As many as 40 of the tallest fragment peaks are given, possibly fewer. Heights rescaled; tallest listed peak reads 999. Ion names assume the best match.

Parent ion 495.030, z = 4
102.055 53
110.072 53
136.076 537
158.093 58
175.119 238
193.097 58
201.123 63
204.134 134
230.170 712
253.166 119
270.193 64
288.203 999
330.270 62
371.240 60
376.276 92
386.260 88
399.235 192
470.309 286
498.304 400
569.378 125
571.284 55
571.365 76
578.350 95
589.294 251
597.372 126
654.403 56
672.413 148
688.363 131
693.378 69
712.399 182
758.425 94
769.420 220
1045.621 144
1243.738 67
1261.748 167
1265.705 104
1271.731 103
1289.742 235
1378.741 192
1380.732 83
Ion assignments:
102.055	imm(E)
136.076	imm(Y)
158.093	y1-NH3
175.119	y1
230.170	cleaved tag
253.166	b2-NH3
270.193	b2
288.203	y2
371.240	a3
399.235	b3
470.309	a4
498.304	b4
569.378	a5
571.284	y5-H2O
578.350	int(GYK(tmt))
589.294	y5
597.372	b5
688.363	y6
693.378	int(DGYK(tmt))
712.399	b6
769.420	b7
1045.621	y7
1261.748	a9
1265.705	y9
1271.731	b9-H2O
1289.742	b9
1380.732	y10
Call: IREVVDGYK(tmt)VEGDLR (prob. 99%)
Mods: a TMT 6/10/11-plex tag on K9
Calculated mass: 1976.0894 Da
Intensity explained: 83%
Cleavages seen: 11 of 14
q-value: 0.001
Organism: Staphylococcus aureus

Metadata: Sample organism: Staphylococcus aureus. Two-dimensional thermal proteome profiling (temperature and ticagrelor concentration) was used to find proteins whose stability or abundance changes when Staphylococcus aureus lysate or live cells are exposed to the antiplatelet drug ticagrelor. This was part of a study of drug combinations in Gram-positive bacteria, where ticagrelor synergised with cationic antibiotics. Cells or lysate treated with ticagrelor doses, heated across a temperature range; soluble protein collected, processed by modified SP3, trypsin-digested, TMT-labelled, analysed by shotgun LC-MS/MS on a Q Exactive Orbitrap. Enzymatic digestion was performed using trypsin. The mass spectrometer was Q Exactive.